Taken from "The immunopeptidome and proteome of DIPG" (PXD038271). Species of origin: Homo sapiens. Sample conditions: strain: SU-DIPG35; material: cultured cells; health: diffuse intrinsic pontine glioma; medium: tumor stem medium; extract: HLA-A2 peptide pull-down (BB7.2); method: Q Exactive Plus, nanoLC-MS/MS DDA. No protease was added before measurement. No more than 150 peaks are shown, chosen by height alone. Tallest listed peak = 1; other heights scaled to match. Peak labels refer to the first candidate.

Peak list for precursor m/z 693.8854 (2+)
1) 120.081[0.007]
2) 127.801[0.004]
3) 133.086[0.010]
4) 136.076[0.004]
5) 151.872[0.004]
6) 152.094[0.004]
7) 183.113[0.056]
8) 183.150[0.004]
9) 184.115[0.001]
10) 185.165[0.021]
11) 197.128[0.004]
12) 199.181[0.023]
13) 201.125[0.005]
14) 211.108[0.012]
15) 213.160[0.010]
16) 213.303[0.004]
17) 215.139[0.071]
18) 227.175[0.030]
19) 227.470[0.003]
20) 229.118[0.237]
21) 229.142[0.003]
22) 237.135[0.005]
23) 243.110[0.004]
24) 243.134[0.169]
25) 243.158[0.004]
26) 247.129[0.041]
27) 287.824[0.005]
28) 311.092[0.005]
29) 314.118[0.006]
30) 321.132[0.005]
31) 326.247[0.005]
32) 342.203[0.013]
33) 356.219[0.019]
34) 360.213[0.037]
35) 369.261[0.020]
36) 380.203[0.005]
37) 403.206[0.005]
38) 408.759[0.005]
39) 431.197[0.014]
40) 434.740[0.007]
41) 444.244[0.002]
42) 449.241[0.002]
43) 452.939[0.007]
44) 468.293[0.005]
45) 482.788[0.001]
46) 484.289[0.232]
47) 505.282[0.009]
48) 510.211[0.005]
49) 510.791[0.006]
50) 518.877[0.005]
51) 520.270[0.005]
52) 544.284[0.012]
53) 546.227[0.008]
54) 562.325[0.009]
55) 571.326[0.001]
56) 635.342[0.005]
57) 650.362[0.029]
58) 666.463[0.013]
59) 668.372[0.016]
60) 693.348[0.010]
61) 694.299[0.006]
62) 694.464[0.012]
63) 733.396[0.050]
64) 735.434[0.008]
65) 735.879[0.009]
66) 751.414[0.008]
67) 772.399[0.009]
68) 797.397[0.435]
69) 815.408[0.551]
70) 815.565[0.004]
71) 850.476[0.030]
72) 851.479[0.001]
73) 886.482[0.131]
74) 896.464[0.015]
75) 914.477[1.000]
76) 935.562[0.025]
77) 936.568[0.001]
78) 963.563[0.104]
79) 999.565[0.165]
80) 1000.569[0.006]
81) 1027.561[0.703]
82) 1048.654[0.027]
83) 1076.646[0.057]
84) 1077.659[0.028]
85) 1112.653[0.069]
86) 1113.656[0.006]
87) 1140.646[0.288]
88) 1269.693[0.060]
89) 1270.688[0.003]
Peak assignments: int VL-CO 185.165 | int IL-CO 199.181 | int VL 213.160 | int LE-CO 215.139 | int IL 227.175 | y2-H2O 229.118 | int LE 243.134 | y2 247.129 | int VIL 326.247 | y3-H2O 342.203 | int ILE 356.219 | y3 360.213 | b3 369.261 | int PSM(+15.99)V 431.197 | b4 484.289 | b9-H2O++ 505.282 | int PSM(+15.99)VI 544.284 | b11++ 635.342 | b6-H2O 650.362 | b6 668.372 | b7-CH4SO 751.414 | b7-H2O 797.397 | b7 815.408 | b8-CH4SO 850.476 | b8-CH4SO 13C 851.479 | a8 886.482 | b8-H2O 896.464 | b8 914.477 | b9-CH4SO 963.563 | a9 999.565 | a9 13C 1000.569 | b9 1027.561 | b10-CH4SO 1076.646 | a10 1112.653 | a10 13C 1113.656 | b10 1140.646 | b11 1269.693 | b11 13C 1270.688
Best hit: RVLDPSM(+15.99)VILEV [99%]
PTMs: oxidation on M7; Elemental formula: C61H107N15O19S; Precursor mass error: -1.9 ppm; Bond coverage: 8 of 11; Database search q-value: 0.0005; Species: Homo sapiens; Residues the ladder does not order: R1-L3, P5-S6